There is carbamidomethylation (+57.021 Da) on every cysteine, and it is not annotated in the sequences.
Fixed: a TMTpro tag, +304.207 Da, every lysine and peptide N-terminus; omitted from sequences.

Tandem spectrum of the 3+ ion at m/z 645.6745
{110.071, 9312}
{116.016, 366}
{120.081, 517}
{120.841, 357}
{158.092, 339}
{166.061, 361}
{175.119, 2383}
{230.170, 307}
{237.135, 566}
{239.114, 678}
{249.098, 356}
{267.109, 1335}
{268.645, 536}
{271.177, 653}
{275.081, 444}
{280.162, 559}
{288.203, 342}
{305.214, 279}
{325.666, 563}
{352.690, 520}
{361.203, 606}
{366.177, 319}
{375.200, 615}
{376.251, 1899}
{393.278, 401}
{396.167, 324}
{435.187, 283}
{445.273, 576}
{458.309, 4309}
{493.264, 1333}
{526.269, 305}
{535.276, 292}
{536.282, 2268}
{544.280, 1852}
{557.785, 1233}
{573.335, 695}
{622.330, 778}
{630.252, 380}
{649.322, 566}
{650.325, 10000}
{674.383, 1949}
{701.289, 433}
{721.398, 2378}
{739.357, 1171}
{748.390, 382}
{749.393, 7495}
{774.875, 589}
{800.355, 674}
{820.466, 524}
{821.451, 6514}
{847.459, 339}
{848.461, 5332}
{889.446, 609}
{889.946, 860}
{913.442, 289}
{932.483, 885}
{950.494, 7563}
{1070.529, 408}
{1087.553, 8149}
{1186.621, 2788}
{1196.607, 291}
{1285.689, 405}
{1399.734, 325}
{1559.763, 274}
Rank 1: ACNVVHEFTDAVIR (very high)
Mods: only the fixed ones
Molecular formula: C78[13C]7H136N22[15N]2O25S
Calculated monoisotopic mass: 1934.0005 Da
Precursor mass error: +0.6 ppm
Explained intensity: 89%
Bond coverage: 13 of 13
Taxon: Mus musculus
Measured neutral mass: 1934.002 Da
Order not shown by the fragments: none
Matched peaks:
175.119 y(1) +R
288.203 y(2) +I
458.309 y(4) +AV
573.335 y(5) +D
674.383 y(6) +T
821.451 y(7) +F
950.494 y(8) +E
1087.553 y(9) +H
544.280 y(9)(2+)
1186.621 y(10) +V
1285.689 y(11) +V
1399.734 y(12) +N
1559.763 y(13) +C
376.251 b(1) +A
536.282 b(2) +C
650.325 b(3) +N
749.393 b(4) +V
848.461 b(5) +V
493.264 b(6)(2+) +H
557.785 b(7)(2+) +E
739.357 b(10)(2+) +FTD
774.875 b(11)(2+) +A
158.092 y(1)-17
271.177 y(2)-17
932.483 y(8)-18
1070.529 y(9)-17
535.276 y(9)-18(2+)
622.330 a(3)
721.398 a(4)
820.466 a(5)
237.135 int VH
239.114 int HE-28
249.098 int HE-18
267.109 int HE
275.081 int CN
366.177 int VHE
435.187 int FTDA
110.071 H immonium
120.081 F immonium
305.214 tag ion

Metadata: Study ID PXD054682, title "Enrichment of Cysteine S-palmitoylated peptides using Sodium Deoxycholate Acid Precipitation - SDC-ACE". The study covers Acyrthosiphon pisum and Mus musculus. Experimental condition: material: tissue membrane protein fraction (pooled TMT mix of six tissues); tmt channels: kidney, heart, brain, liver, brown adipose tissue, white adipose tissue (2 replicates each), tissue mixture; extract: SDC-ACE enriched de-palmitoylated peptides; method: TMTpro labelling, high pH RP fractionation, Orbitrap Exploris 480, HCD; fraction: high pH fraction 04. Enzyme used for proteolysis: trypsin. The peptide ions were fragmented by HCD.